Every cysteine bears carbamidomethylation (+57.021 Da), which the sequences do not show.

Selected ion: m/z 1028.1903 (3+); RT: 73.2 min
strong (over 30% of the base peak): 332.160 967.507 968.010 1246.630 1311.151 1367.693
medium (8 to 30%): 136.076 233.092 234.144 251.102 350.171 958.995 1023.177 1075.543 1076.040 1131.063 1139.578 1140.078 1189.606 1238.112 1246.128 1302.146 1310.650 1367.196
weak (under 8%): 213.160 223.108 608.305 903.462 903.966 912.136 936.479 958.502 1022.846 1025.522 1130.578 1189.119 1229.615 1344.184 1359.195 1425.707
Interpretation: YSVLENVQTDPTSLRATRDNITPNYSK (0.90)
PTMs: none; Elemental formula: C132H212N38O47; Calculated monoisotopic mass: 3081.5367 Da; Cleavages seen: 12 of 26; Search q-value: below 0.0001; Precursor neutral mass: 3081.549 Da; Stretches of unproven order: Y1-S2, T9-D10, P11-D19, I21-T22, P23-Y25, S26-K27
Peak labels: y_17++ isotope 968.010, y_17++ 967.507, y_22++ isotope 1246.630, b_3-H2O 332.160, y_20++ isotope 1140.078, Y immonium 136.076, y_22++ 1246.128, b_2 251.102, y_19++ isotope 1076.040, y_10-H2O 1189.606, b_20++ 1131.063, b_22++ 1238.112, y_23-NH3++ 1302.146, y_23++ 1310.650, y_20++ 1139.578, y_19++ 1075.543, b_3 350.171, y_17-NH3++ 958.995, y_24++ 1367.196, b_2-H2O 233.092, y_2 234.144, y_5 608.305, y_8 936.479, a_2 223.108, y_20-H2O++ 1130.578, y_17-H2O++ 958.502, y_21++ 1189.119, internal VL 213.160, b_22-NH3++ 1229.615

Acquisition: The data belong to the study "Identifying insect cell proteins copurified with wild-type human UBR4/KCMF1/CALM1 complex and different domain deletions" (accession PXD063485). Sample species: Trichoplusia ni. The sample: strain: High Five cells; material: purified recombinant human UBR4/KCMF1/CALM1 complex with copurified insect proteins; extract: HisTrap affinity and size-exclusion purification. The peptides come from proteins digested with trypsin. MS2 spectra: HCD, acquired on Orbitrap Exploris 480.